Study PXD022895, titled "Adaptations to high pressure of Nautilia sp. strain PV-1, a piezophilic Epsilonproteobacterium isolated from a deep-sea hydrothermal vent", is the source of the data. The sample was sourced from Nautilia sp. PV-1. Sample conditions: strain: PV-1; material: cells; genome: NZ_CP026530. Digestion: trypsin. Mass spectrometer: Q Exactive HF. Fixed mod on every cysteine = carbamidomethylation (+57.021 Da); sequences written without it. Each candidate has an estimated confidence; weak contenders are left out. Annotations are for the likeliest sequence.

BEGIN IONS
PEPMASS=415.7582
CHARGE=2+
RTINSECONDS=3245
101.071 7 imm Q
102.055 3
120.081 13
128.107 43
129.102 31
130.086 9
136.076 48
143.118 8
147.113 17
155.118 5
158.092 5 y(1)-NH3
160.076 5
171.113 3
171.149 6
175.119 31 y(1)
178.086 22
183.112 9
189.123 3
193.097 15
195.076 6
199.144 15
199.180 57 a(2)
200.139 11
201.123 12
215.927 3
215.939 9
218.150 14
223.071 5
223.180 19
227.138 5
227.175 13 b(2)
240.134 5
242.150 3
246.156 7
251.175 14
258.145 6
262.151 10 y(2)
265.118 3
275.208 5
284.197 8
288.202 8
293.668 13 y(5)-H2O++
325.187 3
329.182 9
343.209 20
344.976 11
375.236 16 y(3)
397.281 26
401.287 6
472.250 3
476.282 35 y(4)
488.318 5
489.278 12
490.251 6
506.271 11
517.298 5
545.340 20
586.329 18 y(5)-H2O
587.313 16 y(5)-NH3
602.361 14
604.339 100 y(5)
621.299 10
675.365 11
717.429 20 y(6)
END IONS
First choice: LLQTLSR [very high, 99%]
Precursor error: -0.4 ppm; Intensity explained: 37%; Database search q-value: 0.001; Source protein: Transcriptional regulator, BadM/Rrf2 family (NAMH_0886, B9L9I1); Location: 43-49; Measured neutral mass: 829.502 Da